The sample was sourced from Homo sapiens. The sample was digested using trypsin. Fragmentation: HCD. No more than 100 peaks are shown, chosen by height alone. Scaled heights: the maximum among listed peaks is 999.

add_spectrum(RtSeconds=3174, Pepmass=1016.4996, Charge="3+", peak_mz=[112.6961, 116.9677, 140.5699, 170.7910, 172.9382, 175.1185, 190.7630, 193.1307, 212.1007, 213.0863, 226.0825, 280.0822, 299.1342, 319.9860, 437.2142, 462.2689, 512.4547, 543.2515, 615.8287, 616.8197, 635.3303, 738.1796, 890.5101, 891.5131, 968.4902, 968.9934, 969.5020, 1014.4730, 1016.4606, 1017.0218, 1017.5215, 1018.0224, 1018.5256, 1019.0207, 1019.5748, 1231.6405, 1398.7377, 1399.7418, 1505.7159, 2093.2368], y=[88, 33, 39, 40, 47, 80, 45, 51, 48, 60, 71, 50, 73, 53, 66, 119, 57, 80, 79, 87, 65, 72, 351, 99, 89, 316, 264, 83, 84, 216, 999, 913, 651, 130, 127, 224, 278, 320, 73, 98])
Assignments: y1 = 175.12 | y4 = 462.27 | y8 = 890.51 | y9 = 1019.57 | y11 = 1231.64 | y13 = 1399.74 | y18(2+) = 968.99 | b9 = 1014.47 | b2-H2O = 226.08 | internal-DP = 213.09 | internal-PSN = 299.13 | internal-PPNQ = 437.21 | y8 isotope = 891.51 | y18(2+) isotope = 969.50
Suggested sequence: ENLDPSNLMPPPNQTPAPDQ[Deamidated]PFALSTVR - 0.50 / ENLDPSNLMPPPN[Deamidated]QTPAPDQPFALSTVR - 0.25 / ENLDPSNLMPPPNQ[Deamidated]TPAPDQPFALSTVR - 0.10
Taxon: Homo sapiens